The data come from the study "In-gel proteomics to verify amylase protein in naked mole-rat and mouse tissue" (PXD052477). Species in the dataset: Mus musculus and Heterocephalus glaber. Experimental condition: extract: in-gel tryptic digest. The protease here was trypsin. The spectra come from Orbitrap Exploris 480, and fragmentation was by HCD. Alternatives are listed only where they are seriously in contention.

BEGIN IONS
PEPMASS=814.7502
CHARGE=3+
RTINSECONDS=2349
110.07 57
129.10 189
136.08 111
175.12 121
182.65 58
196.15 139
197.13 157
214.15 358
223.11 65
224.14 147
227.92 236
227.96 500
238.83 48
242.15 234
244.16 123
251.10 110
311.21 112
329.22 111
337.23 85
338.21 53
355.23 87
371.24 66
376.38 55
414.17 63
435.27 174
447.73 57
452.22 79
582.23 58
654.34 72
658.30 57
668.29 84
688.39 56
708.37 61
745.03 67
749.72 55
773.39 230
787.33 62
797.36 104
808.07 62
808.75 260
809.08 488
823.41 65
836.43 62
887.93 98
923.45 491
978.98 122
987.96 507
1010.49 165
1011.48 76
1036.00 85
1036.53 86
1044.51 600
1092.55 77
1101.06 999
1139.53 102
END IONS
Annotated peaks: 175.12 is y(1); 435.27 is y(3); 836.43 is y(7); 923.45 is y(8); 1010.49 is y(9); 1139.53 is y(10); 773.39 is y(13)^2+; 887.93 is y(15)^2+; 987.96 is y(17)^2+; 1044.51 is y(18)^2+; 1101.06 is y(19)^2+; 242.15 is b(2); 355.23 is b(3); 1036.00 is y(18)-17^2+; 224.14 is b(2)-18; 337.23 is b(3)-18; 338.21 is b(3)-17; 1036.53 is b(9)-17; 708.37 is b(12)-17^2+; 823.41 is b(15)-18^2+; 214.15 is a(2); 808.75 is precursor-18^3+; 809.08 is precursor-17^3+; 110.07 is immonium H
Sequence: QIIIEANDRHLESSGQTDIFR, firm, 99%
PTMs: none
Chemical formula: C104H168N32O36
Mass error: -0.5 ppm
Share of listed intensity explained: 63%
Bonds covered: 11 of 20
From protein: Spermatogenesis-defective protein 39 homolog (Vipas39, Q8BGQ1)
Location: 298-318
Species: Mus musculus